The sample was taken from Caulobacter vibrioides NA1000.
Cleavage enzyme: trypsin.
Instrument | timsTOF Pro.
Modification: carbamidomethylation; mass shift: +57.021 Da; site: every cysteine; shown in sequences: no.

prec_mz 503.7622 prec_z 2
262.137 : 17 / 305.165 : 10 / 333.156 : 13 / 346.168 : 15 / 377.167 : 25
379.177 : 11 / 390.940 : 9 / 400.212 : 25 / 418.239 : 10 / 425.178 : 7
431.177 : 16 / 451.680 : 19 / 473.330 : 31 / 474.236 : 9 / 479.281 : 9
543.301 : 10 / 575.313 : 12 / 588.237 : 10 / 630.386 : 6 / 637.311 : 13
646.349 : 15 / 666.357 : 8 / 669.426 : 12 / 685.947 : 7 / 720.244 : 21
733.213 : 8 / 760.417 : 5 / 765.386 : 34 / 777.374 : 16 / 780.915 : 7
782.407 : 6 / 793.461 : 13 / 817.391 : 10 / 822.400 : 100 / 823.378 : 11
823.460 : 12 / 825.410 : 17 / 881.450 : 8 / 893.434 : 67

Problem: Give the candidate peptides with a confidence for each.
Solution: LAGGAFIDDK (prob. 0.99)

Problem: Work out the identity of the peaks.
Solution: 262.137 -> y2+; 333.156 -> internal-GGAF; 346.168 -> y6-NH3++; 377.167 -> y3+; 637.311 -> y5+; 765.386 -> y7+; 822.400 -> y8+; 893.434 -> y9+

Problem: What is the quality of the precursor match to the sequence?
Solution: Error in ppm: -3.2 (calculated m/z 503.7638).

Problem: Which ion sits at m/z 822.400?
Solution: m/z 822.400 is y8+: the last 8 residues (GGAFIDDK), charge 1+.